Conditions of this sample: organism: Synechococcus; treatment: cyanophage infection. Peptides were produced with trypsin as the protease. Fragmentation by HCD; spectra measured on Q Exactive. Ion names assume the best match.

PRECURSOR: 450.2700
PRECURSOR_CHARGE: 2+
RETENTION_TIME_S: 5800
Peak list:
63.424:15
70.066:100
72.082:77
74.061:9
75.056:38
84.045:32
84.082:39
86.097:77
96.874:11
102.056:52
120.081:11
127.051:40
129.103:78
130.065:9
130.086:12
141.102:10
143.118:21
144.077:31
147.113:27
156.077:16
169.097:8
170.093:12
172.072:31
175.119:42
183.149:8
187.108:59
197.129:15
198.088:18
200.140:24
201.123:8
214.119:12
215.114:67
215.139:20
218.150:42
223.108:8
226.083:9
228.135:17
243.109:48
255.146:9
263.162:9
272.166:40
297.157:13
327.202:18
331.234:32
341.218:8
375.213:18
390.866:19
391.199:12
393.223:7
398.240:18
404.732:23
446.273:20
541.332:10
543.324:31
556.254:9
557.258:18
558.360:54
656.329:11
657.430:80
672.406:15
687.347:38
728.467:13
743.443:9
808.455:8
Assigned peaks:
657.430  y6
129.103  y1-H2O
86.097  imm. L/I
72.082  imm. V
215.114  a2
558.360  y5
243.109  b2
218.150  y2
84.082  imm. K-NH3
331.234  y3
144.077  a1
172.072  b1
147.113  y1
200.140  y2-H2O
398.240  internal AVNI
327.202  internal VNI
728.467  y7
130.086  y1-NH3
541.332  y5-NH3
226.083  b2-NH3
341.218  internal NIL
201.123  y2-NH3
Best match: [Carbamidomethyl]-NAVNILAK [90%]
Chemical formula: C39H70N12O12
Theoretical neutral mass: 898.5236 Da
Matched intensity: 48%
Backbone bonds with an ion: 6 of 7
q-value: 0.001
Measured neutral mass: 898.525 Da